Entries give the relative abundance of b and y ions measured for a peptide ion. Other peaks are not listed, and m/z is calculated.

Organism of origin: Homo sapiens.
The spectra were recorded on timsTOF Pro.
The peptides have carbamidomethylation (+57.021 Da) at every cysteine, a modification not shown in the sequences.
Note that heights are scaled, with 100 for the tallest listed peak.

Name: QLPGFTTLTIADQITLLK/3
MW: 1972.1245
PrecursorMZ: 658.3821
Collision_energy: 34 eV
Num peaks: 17
242.150 67 b2
339.203 50 b3
373.281 8 y3
396.224 32 b4
474.329 47 y4
543.293 65 b5
587.413 41 y5
644.340 37 b6
715.471 30 y6
830.498 32 y7
858.472 31 b8
901.535 100 y8
959.520 48 b9
1014.619 9 y9
1072.604 22 b10
1115.667 20 y10
1228.751 29 y11

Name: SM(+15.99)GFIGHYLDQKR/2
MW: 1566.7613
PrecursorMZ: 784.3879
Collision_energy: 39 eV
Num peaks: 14
235.075 45 b2
292.096 63 b3
431.272 24 y3
439.165 100 b4
546.299 32 y4
552.249 39 b5
659.383 50 y5
746.329 40 b7
822.447 51 y6
959.506 26 y7
1016.527 17 y8
1129.611 37 y9
1137.503 34 b10
1393.657 19 b12

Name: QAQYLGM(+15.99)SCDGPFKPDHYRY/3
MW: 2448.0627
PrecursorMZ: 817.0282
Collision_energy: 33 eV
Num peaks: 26
328.162 45 b3
338.182 40 y2
425.696 100 y6++
489.743 66 y7++
491.225 34 b4
563.277 60 y8++
604.309 56 b5
638.305 47 y4
640.315 36 y10++
661.330 46 b6
800.350 53 b14++
808.366 41 b7
821.359 60 y13++
850.384 39 y6
894.877 41 y14++
895.398 26 b8
923.388 58 y15++
978.479 9 y7
979.930 26 y16++
1055.428 34 b9
1061.462 42 y17++
1125.491 37 y18++
1125.548 21 y8
1134.502 19 b19++
1161.009 36 y19++
1279.622 34 y10

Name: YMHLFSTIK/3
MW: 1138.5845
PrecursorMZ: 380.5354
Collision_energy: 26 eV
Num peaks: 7
260.197 62 y2
361.245 80 y3
423.248 100 y7++
432.170 65 b3
595.345 29 y5
708.429 87 y6
845.488 54 y7

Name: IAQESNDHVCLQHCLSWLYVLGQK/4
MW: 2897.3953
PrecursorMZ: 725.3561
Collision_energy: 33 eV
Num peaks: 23
313.187 59 b3
332.193 23 y3
354.208 52 y6++
442.230 41 b4
445.277 100 y4
544.345 44 y5
683.863 42 y11++
707.409 30 y6
820.493 17 y7
846.865 47 b14++
903.406 7 b15++
952.979 34 y15++
994.459 32 b9
1006.572 28 y8
1039.962 34 b17++
1093.604 30 y9
1128.556 21 y18++
1154.490 14 b10
1178.036 16 b19++
1185.578 32 y19++
1206.688 24 y10
1293.615 32 y21++
1366.719 15 y11

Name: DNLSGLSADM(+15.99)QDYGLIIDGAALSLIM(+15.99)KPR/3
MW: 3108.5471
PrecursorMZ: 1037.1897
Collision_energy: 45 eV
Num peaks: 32
230.077 60 b2
343.161 45 b3
400.267 8 y3
430.193 24 b4
487.215 36 b5
522.815 52 y9++
547.302 9 y4
558.334 52 y10++
600.299 100 b6
644.358 30 y12++
687.331 58 b7
700.900 56 y13++
757.442 39 y14++
758.368 34 b8
773.470 35 y6
813.984 37 y15++
842.495 37 y16++
860.502 60 y7
873.395 87 b9
924.027 29 y17++
973.586 30 y8
981.540 11 y18++
1044.623 32 y9
1045.569 33 y19++
1172.682 9 y11
1176.601 45 y21++
1212.119 33 y22++
1255.635 55 y23++
1340.688 69 y25++
1384.204 18 y26++
1483.601 17 b14
1513.877 31 y14

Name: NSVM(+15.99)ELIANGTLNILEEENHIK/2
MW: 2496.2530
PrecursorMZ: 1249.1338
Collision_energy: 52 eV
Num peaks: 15
260.197 100 y2
448.186 74 b4
577.229 74 b5
640.341 77 y5
690.313 84 b6
769.384 64 y6
803.397 59 b7
874.434 43 b8
898.427 47 y7
988.477 16 b9
1011.511 42 y8
1238.638 51 y10
1351.722 70 y11
1486.757 14 b14
1694.871 15 y15

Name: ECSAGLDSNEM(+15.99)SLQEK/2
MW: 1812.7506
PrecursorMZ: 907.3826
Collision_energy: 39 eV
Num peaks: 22
276.155 67 y2
290.081 68 b2
377.113 52 b3
404.214 100 y3
448.150 40 b4
505.171 60 b5
517.298 73 y4
604.330 47 y5
618.255 66 b6
733.282 41 b7
751.365 85 y6
820.314 44 b8
880.408 25 y7
934.357 46 b9
994.451 23 y8
1063.400 43 b10
1081.483 48 y9
1196.510 40 y10
1309.594 23 y11
1366.615 22 y12
1437.653 46 y13
1524.685 19 y14

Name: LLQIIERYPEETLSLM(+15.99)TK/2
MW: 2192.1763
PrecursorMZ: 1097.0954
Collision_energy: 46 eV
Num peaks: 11
227.175 100 b2
395.196 87 y3
468.318 95 b4
581.402 74 b5
595.312 98 y5
710.445 32 b6
809.444 81 y7
866.546 35 b7
938.486 60 y8
1029.609 61 b8
1483.746 34 y12

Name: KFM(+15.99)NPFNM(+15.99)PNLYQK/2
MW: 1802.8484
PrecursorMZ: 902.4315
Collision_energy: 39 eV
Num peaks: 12
276.171 65 b2
438.235 56 y3
537.249 35 b4
551.319 46 y4
634.302 88 b5
762.414 34 y6
781.370 94 b6
895.413 56 b7
909.450 53 y7
1042.448 100 b8
1267.614 24 y10
1381.657 12 y11

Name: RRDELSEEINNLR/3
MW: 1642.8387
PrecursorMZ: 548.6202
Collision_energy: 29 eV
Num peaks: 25
214.622 95 b3++
279.143 81 b4++
288.203 38 y2
335.685 56 b5++
379.201 42 b6++
379.711 31 y6++
402.246 43 y3
443.723 40 b7++
444.233 27 y7++
508.244 44 b8++
516.289 98 y4
544.291 27 y9++
564.786 38 b9++
621.807 55 b10++
629.373 100 y5
670.363 25 b5
678.829 49 b11++
735.371 49 b12++
744.376 34 y12++
758.416 36 y6
886.438 19 b7
887.458 56 y7
974.490 38 y8
1087.574 16 y9
1216.617 6 y10